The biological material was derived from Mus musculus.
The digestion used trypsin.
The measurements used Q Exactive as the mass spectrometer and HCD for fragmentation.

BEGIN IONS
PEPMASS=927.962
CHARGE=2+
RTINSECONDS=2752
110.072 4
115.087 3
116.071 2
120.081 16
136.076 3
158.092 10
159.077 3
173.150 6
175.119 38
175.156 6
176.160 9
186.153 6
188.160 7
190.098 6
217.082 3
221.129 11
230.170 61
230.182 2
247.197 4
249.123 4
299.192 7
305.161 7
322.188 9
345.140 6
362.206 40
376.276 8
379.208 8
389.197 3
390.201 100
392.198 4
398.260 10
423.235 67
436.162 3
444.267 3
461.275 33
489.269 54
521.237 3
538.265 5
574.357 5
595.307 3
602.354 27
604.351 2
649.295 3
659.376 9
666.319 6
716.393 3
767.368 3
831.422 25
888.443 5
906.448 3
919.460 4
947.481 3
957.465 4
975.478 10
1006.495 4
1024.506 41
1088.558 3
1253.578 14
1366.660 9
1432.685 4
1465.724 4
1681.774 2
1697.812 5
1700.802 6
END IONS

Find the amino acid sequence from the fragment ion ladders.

The neutral mass is 1853.909 Da for the 2+ precursor at m/z 927.962.

From a start of water plus a proton (19.018), the y ions read from the C-terminal end:
y1 175.119: +156.101 = R
y2 322.188: +147.069 = F
y3 423.235: +101.047 = T
y4 538.265: +115.030 = D
y? 666.319: +128.054 = possibly Q, or A + G (order not shown)
y? 767.368: +101.049 = T
y? 1024.506: +257.138 = possibly R + T (order not shown)
y? 1253.578: +229.072 = possibly D + N (order not shown)
y? 1366.660: +113.082 = L/I
y? 1465.724: +99.064 = V
Gap from the last y ion to MH+: 389.19 = C(+57.02) with the terminal +229.16

b series, N-terminal end first, starting from the mass of a proton (1.007):
b1 390.201: +389.194 = C(+57.02) with the terminal +229.16
b2 489.269: +99.068 = V
b3 602.354: +113.085 = L/I
b4 659.376: +57.022 = G
b5 716.393: +57.017 = G
b6 831.422: +115.029 = D
b7 888.443: +57.021 = G
b8 975.478: +87.035 = S
b9 1088.558: +113.080 = L/I
b? 1432.685: +344.127 = an unresolved gap
From the last b ion up to MH+ less water: 404.22 = an unresolved gap

Together the steps give [TMT6plex]-C[Carbamidomethyl]VLGGDGSLT{128.054}DTFR, with each open stretch written as its mass. L = Leu or Ile.

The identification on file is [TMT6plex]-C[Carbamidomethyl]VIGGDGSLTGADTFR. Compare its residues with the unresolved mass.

128.054 Da is GA, whose residues add up to 128.059.
Total: 1853.914 Da calculated, 1853.909 Da from the precursor.

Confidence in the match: confident
Ions assigned:
* 120.081 = imm F
* 158.092 = y1-NH3
* 159.077 = TG internal
* 175.119 = y1
* 217.082 = DT internal
* 221.129 = TF-CO internal
* 230.170 = cleaved tag
* 249.123 = TF internal
* 305.161 = y2-NH3
* 322.188 = y2
* 345.140 = TGAD internal
* 362.206 = a1
* 390.201 = b1
* 423.235 = y3
* 461.275 = a2
* 489.269 = b2
* 521.237 = y4-NH3
* 538.265 = y4
* 574.357 = a3
* 602.354 = b3
* 649.295 = y6-NH3
* 659.376 = b4
* 666.319 = y6
* 716.393 = b5
* 767.368 = y7
* 831.422 = b6
* 888.443 = b7
* 947.481 = a8
* 957.465 = b8-H2O
* 975.478 = b8
* 1006.495 = y10-H2O
* 1024.506 = y10
* 1088.558 = b9
* 1253.578 = y13
* 1366.660 = y14
* 1432.685 = b13
* 1465.724 = y15